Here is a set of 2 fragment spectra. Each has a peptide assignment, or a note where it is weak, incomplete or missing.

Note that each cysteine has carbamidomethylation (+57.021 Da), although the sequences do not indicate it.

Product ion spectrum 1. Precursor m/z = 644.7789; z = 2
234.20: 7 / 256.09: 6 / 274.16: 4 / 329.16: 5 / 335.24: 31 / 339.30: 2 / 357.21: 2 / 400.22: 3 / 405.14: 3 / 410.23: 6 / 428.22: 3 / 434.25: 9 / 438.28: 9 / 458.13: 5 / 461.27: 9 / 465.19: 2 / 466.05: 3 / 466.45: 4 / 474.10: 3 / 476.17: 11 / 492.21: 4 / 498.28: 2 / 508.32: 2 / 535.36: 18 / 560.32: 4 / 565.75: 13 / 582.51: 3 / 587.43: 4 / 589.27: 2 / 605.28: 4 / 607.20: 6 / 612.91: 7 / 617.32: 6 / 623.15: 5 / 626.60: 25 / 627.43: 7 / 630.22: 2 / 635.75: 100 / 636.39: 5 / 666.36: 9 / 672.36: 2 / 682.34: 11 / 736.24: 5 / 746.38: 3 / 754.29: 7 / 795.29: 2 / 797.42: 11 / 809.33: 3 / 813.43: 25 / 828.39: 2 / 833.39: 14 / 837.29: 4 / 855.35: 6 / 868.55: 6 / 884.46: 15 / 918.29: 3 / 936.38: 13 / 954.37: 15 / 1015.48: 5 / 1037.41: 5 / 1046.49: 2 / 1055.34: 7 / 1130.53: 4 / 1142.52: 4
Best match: GTDMAMM[Oxidation]TVTSK - 50% or GTDMAM[Oxidation]MTVTSK - 45%
Positional isomers that this scan does not fully resolve.
Measured neutral mass: 1287.543 Da
Marked peaks, assuming the first:
mz,ion
234.20,y2
335.24,y3
434.25,y4
535.36,y5
682.34,y6
813.43,y7
884.46,y8
1015.48,y9
508.32,y9²⁺
1130.53,y10
565.75,y10²⁺
274.16,b3
405.14,b4
476.17,b5
607.20,b6
754.29,b7
855.35,b8
954.37,b9
1142.52,b11
256.09,b3-H2O
458.13,b5-H2O
589.27,b6-H2O
736.24,b7-H2O
837.29,b8-H2O
936.38,b9-H2O
1037.41,b10-H2O
635.75,precursor-H2O²⁺

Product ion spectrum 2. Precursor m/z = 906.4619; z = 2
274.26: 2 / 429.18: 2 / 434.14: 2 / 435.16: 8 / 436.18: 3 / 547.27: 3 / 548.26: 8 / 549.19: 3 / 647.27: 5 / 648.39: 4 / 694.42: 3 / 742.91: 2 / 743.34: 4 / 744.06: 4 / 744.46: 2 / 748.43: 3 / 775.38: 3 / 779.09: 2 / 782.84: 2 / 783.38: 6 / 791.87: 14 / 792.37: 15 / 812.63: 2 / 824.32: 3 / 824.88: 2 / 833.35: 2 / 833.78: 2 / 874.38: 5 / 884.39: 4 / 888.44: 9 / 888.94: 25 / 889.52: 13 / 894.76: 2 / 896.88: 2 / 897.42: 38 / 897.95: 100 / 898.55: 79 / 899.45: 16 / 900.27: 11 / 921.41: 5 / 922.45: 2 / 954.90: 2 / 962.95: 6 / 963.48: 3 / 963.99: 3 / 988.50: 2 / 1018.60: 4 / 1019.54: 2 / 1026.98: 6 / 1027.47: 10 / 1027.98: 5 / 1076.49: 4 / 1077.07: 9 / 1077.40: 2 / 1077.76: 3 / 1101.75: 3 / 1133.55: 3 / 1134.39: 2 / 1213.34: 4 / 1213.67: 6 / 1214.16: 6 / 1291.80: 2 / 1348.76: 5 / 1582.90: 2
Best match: QTPHGGTLVNLFGEVDK - 99%
Calculated mass: 1810.9214 Da; Bonds covered: 9 of 16; Measured neutral mass: 1810.909 Da; Order not fixed by the main ion series: Q1-T2, G6-T7, N10-L11, G13-K17
Marked peaks:
mz,ion
547.27,y5
694.42,y6
921.41,y8
1133.55,y10
1291.80,y12
1348.76,y13
743.34,y14²⁺
791.87,y15²⁺
792.37,b8
775.38,b8-NH3
874.38,b9-NH3
988.50,b10-NH3
897.42,precursor-H2O²⁺
922.45,y8 isotope
1134.39,y10 isotope

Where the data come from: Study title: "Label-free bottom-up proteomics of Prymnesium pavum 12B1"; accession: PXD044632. Source organism: Prymnesium parvum. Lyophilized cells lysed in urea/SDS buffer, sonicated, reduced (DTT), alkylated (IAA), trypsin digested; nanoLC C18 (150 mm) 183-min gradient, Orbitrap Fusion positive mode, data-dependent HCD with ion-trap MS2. Recorded for this sample: strain: 12B1; material: lyophilized cell pellet; extract: tryptic peptides (urea/SDS lysate). Digest: trypsin. Spectra were recorded on Orbitrap Fusion using CID fragmentation. Expect fragment mass errors of up to 0.5 m/z.